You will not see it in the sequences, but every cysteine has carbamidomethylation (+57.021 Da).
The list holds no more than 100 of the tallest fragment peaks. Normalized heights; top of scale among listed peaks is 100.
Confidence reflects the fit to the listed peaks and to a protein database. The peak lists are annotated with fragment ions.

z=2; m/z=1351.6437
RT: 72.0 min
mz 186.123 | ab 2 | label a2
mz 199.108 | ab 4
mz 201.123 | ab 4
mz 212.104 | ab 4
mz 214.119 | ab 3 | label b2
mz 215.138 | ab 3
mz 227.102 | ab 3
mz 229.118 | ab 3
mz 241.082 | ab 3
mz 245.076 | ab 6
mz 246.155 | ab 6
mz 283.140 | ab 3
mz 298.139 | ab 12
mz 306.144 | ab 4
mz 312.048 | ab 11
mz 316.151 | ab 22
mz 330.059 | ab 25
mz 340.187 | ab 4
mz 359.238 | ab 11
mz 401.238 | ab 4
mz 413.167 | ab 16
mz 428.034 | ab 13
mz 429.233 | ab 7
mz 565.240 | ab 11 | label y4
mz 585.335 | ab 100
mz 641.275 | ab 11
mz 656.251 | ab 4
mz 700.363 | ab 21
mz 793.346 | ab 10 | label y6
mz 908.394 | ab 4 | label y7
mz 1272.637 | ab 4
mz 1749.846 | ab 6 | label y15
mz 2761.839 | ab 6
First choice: VNPAEDIDVINTELALSDLDTCER [weak]
Neutral mass: 2701.273 Da

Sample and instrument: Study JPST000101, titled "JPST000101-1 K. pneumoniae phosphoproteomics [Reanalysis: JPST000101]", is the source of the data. Species of origin: Klebsiella pneumoniae. Phosphoproteomics of bacteria using a phosphopeptide enrichment protocol designed to identify over 1000 phosphopeptides from a single bacterial sample, used to define serine/threonine phosphorylation motifs. Recorded for this sample: extract: phosphopeptide enrichment. The digest was prepared with trypsin. Data acquired on TripleTOF 5600.